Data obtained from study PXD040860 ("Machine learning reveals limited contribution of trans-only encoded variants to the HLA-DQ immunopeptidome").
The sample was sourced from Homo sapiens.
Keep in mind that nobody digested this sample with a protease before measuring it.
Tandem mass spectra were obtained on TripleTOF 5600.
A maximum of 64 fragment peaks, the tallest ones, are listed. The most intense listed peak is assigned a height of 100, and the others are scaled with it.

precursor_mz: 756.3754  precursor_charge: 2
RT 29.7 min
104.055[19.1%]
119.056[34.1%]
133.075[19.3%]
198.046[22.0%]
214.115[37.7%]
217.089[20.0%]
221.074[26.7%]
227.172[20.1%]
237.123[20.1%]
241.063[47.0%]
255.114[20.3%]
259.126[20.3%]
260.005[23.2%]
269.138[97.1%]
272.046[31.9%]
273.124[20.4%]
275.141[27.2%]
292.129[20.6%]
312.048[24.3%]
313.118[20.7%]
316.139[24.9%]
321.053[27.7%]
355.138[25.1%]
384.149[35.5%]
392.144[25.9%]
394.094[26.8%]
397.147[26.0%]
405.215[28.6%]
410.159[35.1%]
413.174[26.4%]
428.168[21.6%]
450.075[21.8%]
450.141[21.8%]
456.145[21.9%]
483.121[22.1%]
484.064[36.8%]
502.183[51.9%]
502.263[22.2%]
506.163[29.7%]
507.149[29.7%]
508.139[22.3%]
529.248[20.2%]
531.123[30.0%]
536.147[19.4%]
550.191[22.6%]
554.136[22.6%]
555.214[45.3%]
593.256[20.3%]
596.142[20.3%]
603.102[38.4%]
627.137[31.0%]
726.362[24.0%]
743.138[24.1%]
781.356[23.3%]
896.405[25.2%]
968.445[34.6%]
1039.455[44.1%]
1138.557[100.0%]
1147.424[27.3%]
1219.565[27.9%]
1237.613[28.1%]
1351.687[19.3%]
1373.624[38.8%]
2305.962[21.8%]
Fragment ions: 275.141: y3; 316.139: a3; 968.445: b9; 1039.455: b10; 1138.557: b11; 1219.565: b12-H2O; 1237.613: b12; 1351.687: b13
Top hit: DDLTTHAVDAVVNAA (confidence 90%)
Calculated mass: 1510.7264 Da
Mass error: +6.5 ppm
Bond coverage: 5 of 14
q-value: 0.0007
From protein: Protein mono-ADP-ribosyltransferase PARP9 (PARP9, Q8IXQ6)
Protein's organism: Homo sapiens
Precursor neutral mass: 1510.736 Da
Stretches of unproven order: D1-D9